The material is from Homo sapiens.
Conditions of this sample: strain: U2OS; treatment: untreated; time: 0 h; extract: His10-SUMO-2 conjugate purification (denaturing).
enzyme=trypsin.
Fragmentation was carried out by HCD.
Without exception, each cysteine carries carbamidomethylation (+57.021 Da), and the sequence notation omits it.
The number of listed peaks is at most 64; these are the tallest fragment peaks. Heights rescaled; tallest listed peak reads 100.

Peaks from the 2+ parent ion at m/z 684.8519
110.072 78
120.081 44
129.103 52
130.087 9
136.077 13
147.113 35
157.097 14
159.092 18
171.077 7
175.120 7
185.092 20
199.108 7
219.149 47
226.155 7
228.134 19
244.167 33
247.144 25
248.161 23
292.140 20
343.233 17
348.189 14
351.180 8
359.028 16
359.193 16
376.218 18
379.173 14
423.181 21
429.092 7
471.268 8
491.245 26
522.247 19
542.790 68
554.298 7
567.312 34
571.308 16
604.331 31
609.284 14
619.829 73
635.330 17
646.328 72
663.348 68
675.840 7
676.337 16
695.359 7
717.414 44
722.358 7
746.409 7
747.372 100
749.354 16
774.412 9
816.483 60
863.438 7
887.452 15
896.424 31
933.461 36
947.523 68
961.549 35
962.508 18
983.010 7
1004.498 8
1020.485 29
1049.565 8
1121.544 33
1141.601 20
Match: [+43.0058]-SPGHMVILDQTK [firm, 99%]
PTMs: carbamylation on the N-terminus; Chemical formula: C58H97N17O19S; Theoretical neutral mass: 1367.6867 Da; Explained intensity: 47%; Bond coverage: 11 of 11; Precursor neutral mass: 1367.689 Da; Residues the ladder does not order: none
Explained peaks: 147.113 is y1, 248.161 is y2, 376.218 is y3, 491.245 is y4, 604.331 is y5, 717.414 is y6, 816.483 is y7, 947.523 is y8, 542.790 is y9++, 1141.601 is y10, 571.308 is y10++, 619.829 is y11++, 1121.544 is b10, 129.103 is y1-H2O, 130.087 is y1-NH3, 359.193 is y3-NH3, 675.840 is precursor-H2O++, 676.337 is precursor-NH3++, 292.140 is int PGH, 423.181 is int PGHM, 522.247 is int PGHMV, 635.330 is int PGHMVI, 110.072 is imm H